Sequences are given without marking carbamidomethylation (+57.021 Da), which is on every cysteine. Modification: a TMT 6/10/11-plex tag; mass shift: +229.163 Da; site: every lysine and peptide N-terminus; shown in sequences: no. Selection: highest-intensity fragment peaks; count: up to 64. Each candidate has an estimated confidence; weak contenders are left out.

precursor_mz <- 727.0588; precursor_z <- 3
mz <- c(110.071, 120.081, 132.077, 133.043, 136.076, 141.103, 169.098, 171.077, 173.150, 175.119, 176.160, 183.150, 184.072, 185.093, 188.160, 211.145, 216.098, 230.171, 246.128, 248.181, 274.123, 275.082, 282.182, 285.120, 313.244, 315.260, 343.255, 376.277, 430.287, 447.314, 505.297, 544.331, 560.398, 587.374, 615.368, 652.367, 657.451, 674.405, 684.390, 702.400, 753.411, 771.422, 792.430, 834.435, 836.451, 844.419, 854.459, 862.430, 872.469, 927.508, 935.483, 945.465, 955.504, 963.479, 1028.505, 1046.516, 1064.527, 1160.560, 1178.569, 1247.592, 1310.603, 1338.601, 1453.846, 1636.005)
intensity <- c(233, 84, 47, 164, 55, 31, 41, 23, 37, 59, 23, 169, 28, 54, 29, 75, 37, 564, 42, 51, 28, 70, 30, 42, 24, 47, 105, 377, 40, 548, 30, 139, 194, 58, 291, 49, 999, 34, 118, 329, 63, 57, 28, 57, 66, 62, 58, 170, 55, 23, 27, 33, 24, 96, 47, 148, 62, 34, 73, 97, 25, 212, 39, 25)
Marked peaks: 133.043: imm C(cam) | 141.103: internal AP-CO | 169.098: internal AP | 183.150: internal PL-CO | 211.145: internal PL | 216.098: internal TN | 230.171: cleaved tag | 246.128: internal CL-CO | 274.123: internal CL | 275.082: internal NC | 282.182: internal LAP | 315.260: a1 | 343.255: b1 | 376.277: y1 | 430.287: b2 | 447.314: y2 | 544.331: b3 | 560.398: y3 | 587.374: a4 | 615.368: b4 | 657.451: y4 | 674.405: a5 | 684.390: b5-H2O | 702.400: b5 | 834.435: a6 | 844.419: b6-H2O | 862.430: b6 | 935.483: a7 | 945.465: b7-H2O | 963.479: b7 | 1046.516: b8-H2O | 1064.527: b8 | 1160.560: b9-H2O | 1178.569: b9 | 1310.603: a10 | 1338.601: b10
Proposed sequence: ISNASCTTNCLAPLAK (0.99)
Formula: C86[13C]8H161N23[15N]2O29S2
Calculated monoisotopic mass: 2178.1543 Da
Precursor mass error: +0.1 ppm
Bond coverage: 14 of 15
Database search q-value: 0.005
Observed mass: 2178.155 Da
Termini: one end was not made by the enzyme
Stretches of unproven order: L11-A12

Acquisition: Sample organism: Homo sapiens. Experimental condition: strain: iPSC line with NKX2-1 GFP and SFTPC tdTomato reporters; material: iPSC-derived alveolar epithelial type 2 cells; genotype: doxycycline-inducible KRAS G12D in AAVS1; extract: whole proteome; tmt mix: doxycycline vs vehicle. Peptides were produced with trypsin as the protease. Spectrometer: Q Exactive HF-X. Multiply charged fragments may be listed at their singly charged m/z, since the data were charge-deconvoluted.